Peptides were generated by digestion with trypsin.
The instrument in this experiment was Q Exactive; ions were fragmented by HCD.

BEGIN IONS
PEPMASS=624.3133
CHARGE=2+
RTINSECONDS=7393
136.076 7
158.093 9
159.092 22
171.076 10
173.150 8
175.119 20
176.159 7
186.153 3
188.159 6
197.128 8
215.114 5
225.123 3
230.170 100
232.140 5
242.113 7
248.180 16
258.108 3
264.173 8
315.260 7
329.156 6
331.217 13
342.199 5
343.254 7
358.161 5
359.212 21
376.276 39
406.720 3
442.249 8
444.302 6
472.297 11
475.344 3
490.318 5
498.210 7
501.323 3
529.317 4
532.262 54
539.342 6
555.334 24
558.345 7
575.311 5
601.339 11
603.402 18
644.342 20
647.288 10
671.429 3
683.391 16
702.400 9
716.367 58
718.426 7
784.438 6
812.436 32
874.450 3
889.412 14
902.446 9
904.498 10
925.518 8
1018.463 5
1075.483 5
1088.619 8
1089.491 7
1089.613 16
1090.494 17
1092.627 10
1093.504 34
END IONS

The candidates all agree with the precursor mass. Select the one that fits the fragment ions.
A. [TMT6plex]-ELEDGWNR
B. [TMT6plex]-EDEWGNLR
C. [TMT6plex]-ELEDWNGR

C.

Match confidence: high, 99%
Fragment matches: y1-NH3 (158.093); W immonium (159.092); y1 (175.119); y2-NH3 (215.114); cleaved tag (230.170); y2 (232.140); y3-NH3 (329.156); a1 (331.217); int. LED (358.161); b1 (359.212); a2 (444.302); b2 (472.297); y4 (532.262); b3 (601.339); y5 (647.288); b4 (716.367); a5 (874.450); y7 (889.412); b5 (902.446)